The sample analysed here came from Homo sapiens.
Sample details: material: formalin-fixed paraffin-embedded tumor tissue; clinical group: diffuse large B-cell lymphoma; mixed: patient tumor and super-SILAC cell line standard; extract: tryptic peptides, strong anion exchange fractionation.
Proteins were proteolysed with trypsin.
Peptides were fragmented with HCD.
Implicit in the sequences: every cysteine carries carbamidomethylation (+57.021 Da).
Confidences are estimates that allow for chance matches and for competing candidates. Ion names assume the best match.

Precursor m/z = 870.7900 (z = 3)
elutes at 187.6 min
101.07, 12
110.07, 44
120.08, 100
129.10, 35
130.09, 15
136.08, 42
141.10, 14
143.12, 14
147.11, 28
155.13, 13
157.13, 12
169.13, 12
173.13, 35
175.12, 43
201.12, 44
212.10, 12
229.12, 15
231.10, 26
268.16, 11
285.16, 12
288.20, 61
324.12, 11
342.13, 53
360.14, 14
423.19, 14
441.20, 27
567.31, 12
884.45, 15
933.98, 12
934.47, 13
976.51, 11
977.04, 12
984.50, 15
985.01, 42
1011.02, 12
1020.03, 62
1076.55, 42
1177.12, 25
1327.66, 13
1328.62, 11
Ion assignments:
mz,ion
175.12,y1
288.20,y2
1327.66,y12
884.45,y16 2+
933.98,y17 2+
984.50,y18 2+
1020.03,y19 2+
360.14,b3
1011.02,y19-H2O 2+
342.13,b3-H2O
441.20,b4-H2O
231.10,a2
173.13,int(TV-CO)
201.12,int(TV)
229.12,int(DL)
101.07,immonium Q
110.07,immonium H
Candidate: EETVLATVQALQTASHLSQQ[Deamidated]ADLR (0.45) / EETVLATVQALQTASHLSQ[Deamidated]QADLR (0.40)
Protein match: Dolichyl-diphosphooligosaccharide--protein glycosyltransferase subunit 2 (RPN2, P04844)
Position in protein: 155-178
Organism: Homo sapiens